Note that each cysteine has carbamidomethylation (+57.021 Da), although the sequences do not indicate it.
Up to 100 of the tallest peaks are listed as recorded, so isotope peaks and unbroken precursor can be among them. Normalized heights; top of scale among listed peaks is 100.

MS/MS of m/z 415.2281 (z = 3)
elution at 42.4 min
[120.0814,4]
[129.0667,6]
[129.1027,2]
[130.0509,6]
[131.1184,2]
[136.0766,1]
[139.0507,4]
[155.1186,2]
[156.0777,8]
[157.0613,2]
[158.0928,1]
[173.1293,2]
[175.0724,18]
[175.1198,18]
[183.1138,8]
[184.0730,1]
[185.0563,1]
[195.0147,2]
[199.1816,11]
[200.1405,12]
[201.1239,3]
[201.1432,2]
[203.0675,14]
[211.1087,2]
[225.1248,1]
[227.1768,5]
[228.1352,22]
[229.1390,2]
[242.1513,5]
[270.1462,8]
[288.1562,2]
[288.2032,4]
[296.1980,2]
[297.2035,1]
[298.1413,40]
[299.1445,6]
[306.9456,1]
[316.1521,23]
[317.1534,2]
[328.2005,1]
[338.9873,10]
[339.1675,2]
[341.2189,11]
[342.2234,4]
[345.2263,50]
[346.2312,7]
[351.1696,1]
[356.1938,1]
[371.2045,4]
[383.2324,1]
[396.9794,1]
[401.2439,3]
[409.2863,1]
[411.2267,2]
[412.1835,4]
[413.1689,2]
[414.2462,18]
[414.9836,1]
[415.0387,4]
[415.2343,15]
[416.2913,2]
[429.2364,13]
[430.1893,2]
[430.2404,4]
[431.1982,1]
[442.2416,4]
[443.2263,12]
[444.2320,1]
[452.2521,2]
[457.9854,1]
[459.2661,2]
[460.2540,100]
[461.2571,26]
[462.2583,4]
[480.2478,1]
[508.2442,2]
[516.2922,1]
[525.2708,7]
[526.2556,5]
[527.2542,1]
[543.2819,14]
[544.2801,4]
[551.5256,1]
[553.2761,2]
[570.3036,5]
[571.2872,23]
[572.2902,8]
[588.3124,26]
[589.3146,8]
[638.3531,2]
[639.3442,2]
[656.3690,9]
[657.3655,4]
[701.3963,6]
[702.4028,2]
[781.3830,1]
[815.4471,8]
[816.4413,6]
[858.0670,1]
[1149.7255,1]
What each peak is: y1-17 = 158.0928, internal-SL-28 = 173.1293, a2 = 175.0724, y1 = 175.1198, internal-SL-18 = 183.1138, b2-18 = 185.0563, internal-LI-28 = 199.1816, internal-IN-28 = 200.1405, internal-SL = 201.1239, internal-IN-28 13C = 201.1432, b2 = 203.0675, internal-LI = 227.1768, internal-IN = 228.1352, internal-IN 13C = 229.1390, internal-LQ = 242.1513, a3 = 288.1562, y2 = 288.2032, b3-18 = 298.1413, b3-18 13C = 299.1445, b3 = 316.1521, b3 13C = 317.1534, y3-17 = 328.2005, internal-LIN = 341.2189, internal-LIN 13C = 342.2234, y3 = 345.2263, y3 13C = 346.2312, internal-NLQ = 356.1938, a4 = 401.2439, b4-18 = 411.2267, b4 = 429.2364, b4 13C = 430.2404, y4-18 = 442.2416, y4-17 = 443.2263, y4-17 13C = 444.2320, y4 = 460.2540, y4 13C = 461.2571, y4 13C2 = 462.2583, b5-18 = 525.2708, b5-17 = 526.2556, b5-17 13C = 527.2542, b5 = 543.2819, b5 13C = 544.2801, y5-17 = 571.2872, y5-17 13C = 572.2902, y5 = 588.3124, y5 13C = 589.3146, b6-18 = 638.3531, b6-17 = 639.3442, b6 = 656.3690, y6 = 701.3963, y6 13C = 702.4028, y7 = 815.4471
Interpretation: DSLINLQN(deam)GIR (confidence 0.99)
Molecular formula: C52H90N16O19; Theoretical neutral mass: 1242.6568 Da; Precursor error: +4.5 ppm; Explained intensity: 78%; Cleavages seen: 9 of 10; From protein: Protein Aster-B (GRAMD1B, Q3KR37); Position in protein: 712-722

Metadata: Organism of origin: Homo sapiens. The proteins were cleaved with trypsin. The experiment used HCD for fragmentation.